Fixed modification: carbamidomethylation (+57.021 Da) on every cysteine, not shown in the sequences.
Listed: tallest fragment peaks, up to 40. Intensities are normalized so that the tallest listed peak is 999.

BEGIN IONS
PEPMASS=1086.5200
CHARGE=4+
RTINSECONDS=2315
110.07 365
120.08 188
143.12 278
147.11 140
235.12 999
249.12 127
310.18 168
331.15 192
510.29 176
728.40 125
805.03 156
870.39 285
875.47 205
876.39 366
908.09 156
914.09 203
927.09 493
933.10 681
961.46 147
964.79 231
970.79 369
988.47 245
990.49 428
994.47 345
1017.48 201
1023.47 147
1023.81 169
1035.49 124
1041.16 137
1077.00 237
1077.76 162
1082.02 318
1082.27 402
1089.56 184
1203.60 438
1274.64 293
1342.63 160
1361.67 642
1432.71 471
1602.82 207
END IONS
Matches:
* HPNSPLDEENLTQENQDRGTHVDLGLASANVDFAFSLYK with an M+1 precursor (0.30)
* HPNSPLDEEN[+0.9840]LTQENQDRGTHVDLGLASANVDFAFSLYK (0.15)
* HPNSPLDEENLTQEN[+0.9840]QDRGTHVDLGLASANVDFAFSLYK (0.15)
* HPNSPLDEENLTQ[+0.9840]ENQDRGTHVDLGLASANVDFAFSLYK (0.10)
Matched peaks under the best match: 110.07 = imm(H), 120.08 = imm(F), 147.11 = y1, 235.12 = b2, 310.18 = y2, 331.15 = b3-H2O, 510.29 = y4, 728.40 = y6, 805.03 = b21^3, 875.47 = y7, 876.39 = b23^3, 914.09 = b24^3, 933.10 = b25^3, 970.79 = b26^3, 990.49 = y8, 994.47 = b27^3, 1082.02 = prec-NH3^4, 1082.27 = prec-NH3^4+i, 1089.56 = y9, 1203.60 = y10, 1274.64 = y11, 1361.67 = y12, 1432.71 = y13, 1602.82 = y15

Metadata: Taxon: Homo sapiens. MS/MS fragmentation: HCD.